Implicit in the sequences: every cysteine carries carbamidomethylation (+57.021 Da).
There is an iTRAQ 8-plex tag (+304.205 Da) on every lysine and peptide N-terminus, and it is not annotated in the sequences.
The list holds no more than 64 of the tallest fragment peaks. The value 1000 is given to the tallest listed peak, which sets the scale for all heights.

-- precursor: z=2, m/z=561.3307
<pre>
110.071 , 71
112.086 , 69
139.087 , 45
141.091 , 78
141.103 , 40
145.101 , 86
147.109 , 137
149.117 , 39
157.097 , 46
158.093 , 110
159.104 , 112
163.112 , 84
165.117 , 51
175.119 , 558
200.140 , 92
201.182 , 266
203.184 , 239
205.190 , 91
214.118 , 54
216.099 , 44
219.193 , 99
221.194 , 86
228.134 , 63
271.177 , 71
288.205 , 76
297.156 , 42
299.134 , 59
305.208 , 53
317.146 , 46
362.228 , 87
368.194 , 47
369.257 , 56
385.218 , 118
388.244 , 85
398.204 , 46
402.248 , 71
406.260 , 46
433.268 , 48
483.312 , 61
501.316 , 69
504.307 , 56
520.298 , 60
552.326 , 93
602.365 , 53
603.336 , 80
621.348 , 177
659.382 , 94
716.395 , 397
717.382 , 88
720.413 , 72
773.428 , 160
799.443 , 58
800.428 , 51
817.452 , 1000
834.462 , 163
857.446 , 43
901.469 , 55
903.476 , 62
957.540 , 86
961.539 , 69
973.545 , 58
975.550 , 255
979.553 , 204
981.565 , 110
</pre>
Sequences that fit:
  TGGTVNIR: confident
Chemical formula: C40[13C]7H84N15[15N]O15; Calculated monoisotopic mass: 1120.6507 Da; Mass error: -3.5 ppm; Matched intensity: 34%; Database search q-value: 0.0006
Identified fragments:
<pre>
110.071 , 71 <unassigned>
112.086 , 69 <immonium R-NH3>
139.087 , 45 <unassigned>
141.091 , 78 <unassigned>
141.103 , 40 <unassigned>
145.101 , 86 <unassigned>
147.109 , 137 <unassigned>
149.117 , 39 <unassigned>
157.097 , 46 <unassigned>
158.093 , 110 <y1-NH3>
159.104 , 112 <unassigned>
163.112 , 84 <unassigned>
165.117 , 51 <unassigned>
175.119 , 558 <y1>
200.140 , 92 <unassigned>
201.182 , 266 <unassigned>
203.184 , 239 <unassigned>
205.190 , 91 <unassigned>
214.118 , 54 <unassigned>
216.099 , 44 <GGT internal>
219.193 , 99 <unassigned>
221.194 , 86 <unassigned>
228.134 , 63 <unassigned>
271.177 , 71 <y2-NH3>
288.205 , 76 <y2>
297.156 , 42 <unassigned>
299.134 , 59 <unassigned>
305.208 , 53 <unassigned>
317.146 , 46 <unassigned>
362.228 , 87 <unassigned>
368.194 , 47 <unassigned>
369.257 , 56 <unassigned>
385.218 , 118 <y3-NH3>
388.244 , 85 <unassigned>
398.204 , 46 <unassigned>
402.248 , 71 <y3>
406.260 , 46 <b1>
433.268 , 48 <unassigned>
483.312 , 61 <unassigned>
501.316 , 69 <y4>
504.307 , 56 <unassigned>
520.298 , 60 <b3>
552.326 , 93 <p-H2O++>
602.365 , 53 <y5>
603.336 , 80 <b4-H2O>
621.348 , 177 <b4>
659.382 , 94 <y6>
716.395 , 397 <y7>
717.382 , 88 <unassigned>
720.413 , 72 <b5>
773.428 , 160 <unassigned>
799.443 , 58 <unassigned>
800.428 , 51 <unassigned>
817.452 , 1000 <unassigned>
834.462 , 163 <b6>
857.446 , 43 <unassigned>
901.469 , 55 <unassigned>
903.476 , 62 <unassigned>
957.540 , 86 <unassigned>
961.539 , 69 <unassigned>
973.545 , 58 <unassigned>
975.550 , 255 <unassigned>
979.553 , 204 <unassigned>
981.565 , 110 <unassigned>
</pre>

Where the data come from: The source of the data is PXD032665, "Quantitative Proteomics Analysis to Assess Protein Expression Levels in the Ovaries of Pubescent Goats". The sample was taken from Capra hircus. Conditions of this sample: strain: Anhui white goat; material: ovary; itraq mix: prepubertal and pubertal ovaries. The enzyme used for digestion was trypsin. Which instrument? Q Exactive HF.